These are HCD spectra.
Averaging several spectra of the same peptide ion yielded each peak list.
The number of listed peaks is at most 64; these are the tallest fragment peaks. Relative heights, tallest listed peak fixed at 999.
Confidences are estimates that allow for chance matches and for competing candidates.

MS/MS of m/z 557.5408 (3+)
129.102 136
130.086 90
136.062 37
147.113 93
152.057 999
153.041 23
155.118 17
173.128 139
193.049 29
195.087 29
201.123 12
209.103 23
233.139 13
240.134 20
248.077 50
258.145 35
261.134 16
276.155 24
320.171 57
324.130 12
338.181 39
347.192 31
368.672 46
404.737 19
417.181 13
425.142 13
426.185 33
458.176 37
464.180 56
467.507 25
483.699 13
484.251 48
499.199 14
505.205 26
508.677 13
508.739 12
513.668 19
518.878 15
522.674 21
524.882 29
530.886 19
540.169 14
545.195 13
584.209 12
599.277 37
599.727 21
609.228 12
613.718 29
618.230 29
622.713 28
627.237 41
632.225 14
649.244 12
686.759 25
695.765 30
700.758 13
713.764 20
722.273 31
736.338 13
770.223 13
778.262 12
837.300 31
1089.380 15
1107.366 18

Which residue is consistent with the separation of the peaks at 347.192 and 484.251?
For a gap of 137.059, the match is histidine (H), with residue mass 137.059.

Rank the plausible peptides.
S(+79.97)IHGDDDDHDHAEK
How sure: confident
Also possible: none found

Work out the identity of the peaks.
129.10 [y1-H2O] | 130.09 [y1-NH3] | 147.11 [y1] | 258.15 [y2-H2O] | 276.16 [y2] | 320.17 [b3-H3PO4] | 324.13 [internal DHA] | 347.19 [y3] | 368.67 [y6++] | 417.18 [y7-H2O++] | 425.14 [internal HGDD] | 426.19 [y7++] | 464.18 [y12+++] | 483.70 [y8++] | 484.25 [y4] | 524.88 [parent-H3PO4+++] | 545.20 [b10-H3PO4++] | 599.28 [y5] | 618.23 [y11-H2O++] | 627.24 [y11++] | 649.24 [b12-H3PO4++] | 686.76 [y12-H2O++] | 695.77 [y12++] | 713.76 [b13-H3PO4++] | 722.27 [b7-H3PO4] | 736.34 [y6] | 837.30 [b8-H3PO4] | 1089.38 [b10-H3PO4]